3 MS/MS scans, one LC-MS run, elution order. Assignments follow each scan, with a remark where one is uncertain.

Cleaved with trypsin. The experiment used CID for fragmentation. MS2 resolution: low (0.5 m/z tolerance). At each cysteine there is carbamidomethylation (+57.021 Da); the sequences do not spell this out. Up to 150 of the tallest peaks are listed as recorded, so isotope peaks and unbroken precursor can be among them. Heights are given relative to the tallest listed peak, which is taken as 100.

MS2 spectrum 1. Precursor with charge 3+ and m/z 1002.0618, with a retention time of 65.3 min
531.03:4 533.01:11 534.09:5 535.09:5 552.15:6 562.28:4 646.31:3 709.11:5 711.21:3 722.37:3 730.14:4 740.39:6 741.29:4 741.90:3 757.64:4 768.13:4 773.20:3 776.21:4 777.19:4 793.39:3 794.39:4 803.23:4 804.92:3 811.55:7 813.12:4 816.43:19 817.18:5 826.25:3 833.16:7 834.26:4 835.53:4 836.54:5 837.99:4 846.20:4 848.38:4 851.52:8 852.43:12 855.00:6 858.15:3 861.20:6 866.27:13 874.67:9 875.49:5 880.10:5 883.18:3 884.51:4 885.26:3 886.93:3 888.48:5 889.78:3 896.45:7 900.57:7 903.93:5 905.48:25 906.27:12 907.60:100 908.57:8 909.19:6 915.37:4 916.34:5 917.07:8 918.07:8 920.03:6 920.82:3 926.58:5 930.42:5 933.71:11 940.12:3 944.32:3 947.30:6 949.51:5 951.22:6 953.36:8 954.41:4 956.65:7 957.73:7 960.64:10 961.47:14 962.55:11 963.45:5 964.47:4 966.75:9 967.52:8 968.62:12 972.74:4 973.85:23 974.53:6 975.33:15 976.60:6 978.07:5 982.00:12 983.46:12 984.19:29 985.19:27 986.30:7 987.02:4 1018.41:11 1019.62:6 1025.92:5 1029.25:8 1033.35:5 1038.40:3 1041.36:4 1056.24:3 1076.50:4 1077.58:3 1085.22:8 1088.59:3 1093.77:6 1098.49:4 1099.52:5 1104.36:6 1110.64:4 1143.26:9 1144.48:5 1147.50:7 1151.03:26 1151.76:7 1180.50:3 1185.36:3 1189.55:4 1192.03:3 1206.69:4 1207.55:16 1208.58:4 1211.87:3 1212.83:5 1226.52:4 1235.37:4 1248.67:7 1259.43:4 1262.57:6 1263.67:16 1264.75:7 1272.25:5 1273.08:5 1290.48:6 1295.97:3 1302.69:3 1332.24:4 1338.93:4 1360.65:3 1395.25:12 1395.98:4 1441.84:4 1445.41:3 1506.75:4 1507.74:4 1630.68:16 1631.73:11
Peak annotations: y16++ = 1029.25 | y18++ +DE = 1151.03 | y19++ +L = 1207.55 | y22++ +DME = 1395.25 | b16++ = 984.19
Likeliest peptide: LTDMELDECEETTM[Oxidation]HDVNMEEEMR isolated at M+1 - 35%; LTDMELDECEETTMHDVNMEEEM[Oxidation]R isolated at M+1 - 15%; LTDMELDECEETTMHDVNM[Oxidation]EEEMR isolated at M+1 - 5%
Too few site-determining ions to place the modification firmly.
Precursor neutral mass: 3003.164 Da (M+1 peak)

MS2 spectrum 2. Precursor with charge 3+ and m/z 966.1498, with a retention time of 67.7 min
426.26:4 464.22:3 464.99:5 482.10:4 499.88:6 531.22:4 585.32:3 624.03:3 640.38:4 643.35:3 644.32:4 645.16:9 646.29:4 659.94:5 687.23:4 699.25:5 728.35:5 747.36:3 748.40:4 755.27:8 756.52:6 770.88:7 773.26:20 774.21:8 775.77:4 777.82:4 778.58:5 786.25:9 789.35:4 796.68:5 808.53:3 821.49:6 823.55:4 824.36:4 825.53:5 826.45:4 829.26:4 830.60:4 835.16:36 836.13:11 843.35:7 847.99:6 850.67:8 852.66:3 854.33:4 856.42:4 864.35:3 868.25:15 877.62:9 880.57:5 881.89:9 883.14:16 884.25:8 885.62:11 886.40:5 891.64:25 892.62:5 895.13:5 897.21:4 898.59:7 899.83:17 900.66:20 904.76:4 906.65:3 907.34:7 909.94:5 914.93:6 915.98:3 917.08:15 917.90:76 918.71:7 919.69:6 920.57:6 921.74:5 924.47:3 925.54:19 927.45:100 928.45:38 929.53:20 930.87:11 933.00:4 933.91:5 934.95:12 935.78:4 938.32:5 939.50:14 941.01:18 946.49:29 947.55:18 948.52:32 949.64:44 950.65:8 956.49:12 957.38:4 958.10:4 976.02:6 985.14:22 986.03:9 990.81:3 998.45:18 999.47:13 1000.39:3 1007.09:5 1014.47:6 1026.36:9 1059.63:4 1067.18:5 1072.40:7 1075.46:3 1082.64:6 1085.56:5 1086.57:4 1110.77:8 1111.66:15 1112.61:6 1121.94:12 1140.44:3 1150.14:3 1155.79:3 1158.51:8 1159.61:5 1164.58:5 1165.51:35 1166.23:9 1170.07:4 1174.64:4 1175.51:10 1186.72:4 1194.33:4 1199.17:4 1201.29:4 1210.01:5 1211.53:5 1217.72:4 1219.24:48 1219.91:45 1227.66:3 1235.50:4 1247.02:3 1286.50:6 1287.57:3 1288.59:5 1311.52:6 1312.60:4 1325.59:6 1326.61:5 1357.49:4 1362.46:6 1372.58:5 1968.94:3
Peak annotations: y8 = 927.45 | y9 +A = 998.45 | y12 +VEV = 1325.59 | y17++ = 958.10 | y22++ = 1199.17 | y24+++ +AW = 885.62 | b7 = 699.25 | b15++ = 786.25 | b16++ +V = 835.16 | b17++ +E = 899.83 | b18++ +V = 949.64 | b19 +A = 1968.94 | b19++ = 985.14 | y8 isotope = 928.45 | y9 isotope = 999.47 | y12 isotope = 1326.61
Likeliest peptide: AAVAWEAGKPLSMEEVEVAPPQAMEVR isolated at M+1 - 70%
Precursor neutral mass: 2895.428 Da (M+1 peak)

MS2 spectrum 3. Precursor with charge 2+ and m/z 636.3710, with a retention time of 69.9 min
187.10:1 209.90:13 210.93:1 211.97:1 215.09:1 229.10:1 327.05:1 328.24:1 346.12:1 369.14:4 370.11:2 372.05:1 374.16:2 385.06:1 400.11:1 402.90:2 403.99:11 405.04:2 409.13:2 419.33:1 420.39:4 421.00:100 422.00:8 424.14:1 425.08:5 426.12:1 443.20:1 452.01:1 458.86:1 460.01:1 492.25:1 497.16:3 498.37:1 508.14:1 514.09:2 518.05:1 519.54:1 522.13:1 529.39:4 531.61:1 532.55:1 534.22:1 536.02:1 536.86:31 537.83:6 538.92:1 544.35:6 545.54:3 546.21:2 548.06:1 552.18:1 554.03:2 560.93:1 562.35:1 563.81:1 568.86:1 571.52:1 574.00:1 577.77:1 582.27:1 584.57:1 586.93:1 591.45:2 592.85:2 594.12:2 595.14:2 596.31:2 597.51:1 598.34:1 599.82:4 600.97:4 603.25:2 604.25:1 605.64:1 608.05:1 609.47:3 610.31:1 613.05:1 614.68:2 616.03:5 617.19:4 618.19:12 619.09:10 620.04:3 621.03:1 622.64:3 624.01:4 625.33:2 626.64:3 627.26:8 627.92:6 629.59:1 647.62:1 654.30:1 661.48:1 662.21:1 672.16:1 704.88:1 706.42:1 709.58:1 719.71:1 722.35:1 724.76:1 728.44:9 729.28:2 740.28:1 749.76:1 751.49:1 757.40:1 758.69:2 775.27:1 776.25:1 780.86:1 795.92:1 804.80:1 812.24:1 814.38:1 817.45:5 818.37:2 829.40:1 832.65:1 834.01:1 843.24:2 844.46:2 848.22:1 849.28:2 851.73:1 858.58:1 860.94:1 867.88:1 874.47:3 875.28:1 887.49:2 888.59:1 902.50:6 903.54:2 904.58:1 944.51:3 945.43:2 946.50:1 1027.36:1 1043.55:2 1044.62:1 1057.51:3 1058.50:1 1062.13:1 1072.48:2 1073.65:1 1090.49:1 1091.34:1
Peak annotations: y6 = 728.44 | y8 +TD = 944.51 | y9 +L = 1057.51 | y9++ = 529.39 | b5 = 544.35 | b9 = 1043.55 | p-H2O++ = 627.26 | y6 isotope = 729.28 | y8 isotope = 945.43 | b9 isotope = 1044.62 | y9 isotope = 1058.50
Likeliest peptide: TLLTDPVFRPL - 60%
Precursor neutral mass: 1270.727 Da